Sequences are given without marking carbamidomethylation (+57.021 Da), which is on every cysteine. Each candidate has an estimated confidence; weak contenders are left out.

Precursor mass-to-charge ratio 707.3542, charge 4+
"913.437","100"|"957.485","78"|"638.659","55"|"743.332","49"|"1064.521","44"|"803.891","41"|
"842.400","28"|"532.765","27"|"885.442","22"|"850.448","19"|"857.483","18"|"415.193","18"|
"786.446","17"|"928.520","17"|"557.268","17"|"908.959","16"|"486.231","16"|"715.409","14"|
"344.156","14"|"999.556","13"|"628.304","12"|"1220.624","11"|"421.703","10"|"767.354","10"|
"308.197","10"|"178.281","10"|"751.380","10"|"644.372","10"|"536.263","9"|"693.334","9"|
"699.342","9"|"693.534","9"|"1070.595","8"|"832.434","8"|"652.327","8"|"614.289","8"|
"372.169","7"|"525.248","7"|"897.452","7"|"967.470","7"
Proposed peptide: ARDAAEEVAPPLPMGASVPSIDSMMRK
How sure: 90%
Modifications: none
Calculated mass: 2825.3874 Da
Bond coverage: 10 of 26
Source protein: Rab11 family-interacting protein 1 (RAB11FIP1, Q6WKZ4)
Location: 764-790
Protein's organism: Homo sapiens
Order not shown by the fragments: A1-E6, P11-L12, P13-V18, S20-I21, S23-K27
Marked peaks: 652.327 is y5, 767.354 is y6, 967.470 is y8, 1064.521 is y9, 532.765 is y9^2+, 803.891 is y15^2+, 536.263 is y15^3+, 908.959 is y17^2+, 957.485 is y18^2+, 638.659 is y18^3+, 614.289 is b6, 743.332 is b7, 372.169 is b7^2+, 842.400 is b8, 421.703 is b8^2+, 913.437 is b9, 1220.624 is b12, 885.442 is a9, 308.197 is int(PPL)

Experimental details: Organisms in this study: Homo sapiens and Mus musculus. Proteolysis: trypsin. The mass spectrometer used was Orbitrap Fusion Lumos, with HCD as the fragmentation method.